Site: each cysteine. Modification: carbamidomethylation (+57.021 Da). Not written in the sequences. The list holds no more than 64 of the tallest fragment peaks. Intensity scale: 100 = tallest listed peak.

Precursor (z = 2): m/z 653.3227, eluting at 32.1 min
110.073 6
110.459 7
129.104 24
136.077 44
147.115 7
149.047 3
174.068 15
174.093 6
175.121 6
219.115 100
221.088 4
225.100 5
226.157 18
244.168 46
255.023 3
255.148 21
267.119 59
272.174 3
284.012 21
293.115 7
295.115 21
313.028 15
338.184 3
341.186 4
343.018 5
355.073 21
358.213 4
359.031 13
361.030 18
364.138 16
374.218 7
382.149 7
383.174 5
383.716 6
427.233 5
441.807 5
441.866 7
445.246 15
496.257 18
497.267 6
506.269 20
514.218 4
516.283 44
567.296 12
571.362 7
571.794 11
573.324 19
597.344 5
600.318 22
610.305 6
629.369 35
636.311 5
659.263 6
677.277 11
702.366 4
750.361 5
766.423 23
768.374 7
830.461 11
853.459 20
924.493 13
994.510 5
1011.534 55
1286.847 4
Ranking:
1. YMSASHIASNPK: 99%
PTMs: none
Chemical formula: C56H88N16O18S
Calculated monoisotopic mass: 1304.6183 Da
Error: +9.6 ppm
Intensity explained: 57%
Bonds covered: 11 of 11
Protein match: ER membrane protein complex subunit 2 (EMC2, Q15006)
Location: 233-244
Organism: Homo sapiens
Precursor neutral mass: 1304.631 Da
Explained peaks: y1 = 147.12; y2 = 244.17; y3 = 358.21; y4 = 445.25; y5 = 516.28; y6 = 629.37; y7 = 766.42; y7^2+ = 383.72; y8 = 853.46; y8^2+ = 427.23; y9 = 924.49; y10 = 1011.53; y10^2+ = 506.27; y11^2+ = 571.79; b2 = 295.12; b3 = 382.15; b6 = 677.28; y1-H2O = 129.10; y2-H2O = 226.16; y3-NH3 = 341.19; y10-NH3 = 994.51; y10-H2O^2+ = 497.27; b3-H2O = 364.14; b6-H2O = 659.26; a2 = 267.12; internal-SH = 225.10; internal-SHI = 338.18; internal-SASH = 383.17; imm(H) = 110.07; imm(Y) = 136.08

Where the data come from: Organism of origin: Homo sapiens. Fragmentation = HCD.